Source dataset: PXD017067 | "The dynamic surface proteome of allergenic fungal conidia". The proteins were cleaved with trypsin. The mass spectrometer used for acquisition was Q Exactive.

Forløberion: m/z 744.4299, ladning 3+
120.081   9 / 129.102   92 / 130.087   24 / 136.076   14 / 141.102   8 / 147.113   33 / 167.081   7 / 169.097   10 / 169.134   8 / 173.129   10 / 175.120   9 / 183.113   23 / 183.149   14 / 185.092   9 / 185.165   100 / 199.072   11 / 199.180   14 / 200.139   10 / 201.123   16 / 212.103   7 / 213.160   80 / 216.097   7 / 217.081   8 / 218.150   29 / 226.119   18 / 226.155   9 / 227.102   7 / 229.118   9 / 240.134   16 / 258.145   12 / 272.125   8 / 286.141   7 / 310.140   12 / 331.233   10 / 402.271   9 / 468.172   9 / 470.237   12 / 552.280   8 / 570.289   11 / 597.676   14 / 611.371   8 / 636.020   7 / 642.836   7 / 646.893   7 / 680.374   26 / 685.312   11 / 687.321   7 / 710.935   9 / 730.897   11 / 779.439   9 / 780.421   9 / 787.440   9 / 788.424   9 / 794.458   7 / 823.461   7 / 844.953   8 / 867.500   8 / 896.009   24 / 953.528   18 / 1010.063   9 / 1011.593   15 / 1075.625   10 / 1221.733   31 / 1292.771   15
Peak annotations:
  147.113 y1+
  218.150 y2+
  331.233 y3+
  402.271 y4+
  1011.593 y9+
  1221.733 y11+
  611.371 y11++
  1292.771 y12+
  646.893 y12++
  710.935 y13++
  867.500 y16++
  896.009 y17++
  953.528 y18++
  636.020 y18+++
  1010.063 y19++
  213.160 b2+
  129.102 y1-H2O+
  130.087 y1-NH3+
  200.139 y2-H2O+
  201.123 y2-NH3+
  185.165 a2+
  141.102 int. AP-CO
  167.081 int. PS-H2O
  169.097 int. AP
  185.092 int. PS
  199.072 int. SE-H2O
  217.081 int. SE
  229.118 int. ID
  240.134 int. EK-H2O
  258.145 int. EK
  286.141 int. IDG
Peptide: VLIDGPSEKAPIPRQEVALAK - very high, 99%
Modifications: none; Chemical formula: C100H171N27O30; Calculated monoisotopic mass: 2230.2685 Da; Error: -0.3 ppm; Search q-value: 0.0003; Measured neutral mass: 2230.268 Da